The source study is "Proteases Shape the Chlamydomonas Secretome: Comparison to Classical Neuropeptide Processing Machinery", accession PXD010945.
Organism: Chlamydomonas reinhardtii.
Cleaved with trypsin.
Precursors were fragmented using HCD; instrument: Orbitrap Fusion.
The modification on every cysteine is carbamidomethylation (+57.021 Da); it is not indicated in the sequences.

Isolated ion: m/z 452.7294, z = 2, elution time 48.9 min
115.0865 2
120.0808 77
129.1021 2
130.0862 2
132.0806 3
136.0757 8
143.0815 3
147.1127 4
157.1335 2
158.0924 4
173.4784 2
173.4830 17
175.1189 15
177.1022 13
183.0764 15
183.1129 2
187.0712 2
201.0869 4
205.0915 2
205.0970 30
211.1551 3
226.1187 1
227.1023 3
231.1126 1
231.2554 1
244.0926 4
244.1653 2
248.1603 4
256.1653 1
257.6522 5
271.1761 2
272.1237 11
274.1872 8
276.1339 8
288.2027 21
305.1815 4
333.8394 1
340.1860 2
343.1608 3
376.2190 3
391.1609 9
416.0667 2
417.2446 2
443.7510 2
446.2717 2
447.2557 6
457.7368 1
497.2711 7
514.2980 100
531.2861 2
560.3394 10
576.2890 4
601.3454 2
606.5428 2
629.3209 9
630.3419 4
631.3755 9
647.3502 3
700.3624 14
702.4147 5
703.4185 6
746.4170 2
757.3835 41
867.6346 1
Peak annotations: y1 at 175.12, y2 at 288.20, y3 at 417.24, y4 at 514.30, y4++ at 257.65, y5 at 629.32, y6 at 700.36, y7 at 757.38, b2 at 205.10, b3 at 276.13, b4 at 391.16, y1-NH3 at 158.09, y2-NH3 at 271.18, y4-NH3 at 497.27, a2 at 177.10, AD internal at 187.07, PE internal at 227.10, GAD internal at 244.09, PEL internal at 340.19, imm(F) at 120.08
Peptide matches: {"FGADPELR": "very strong"}
Calculated monoisotopic mass: 903.4450 Da
Mass error: -0.9 ppm
Matched intensity: 68%
Organism: Chlamydomonas reinhardtii
Precursor neutral mass: 903.444 Da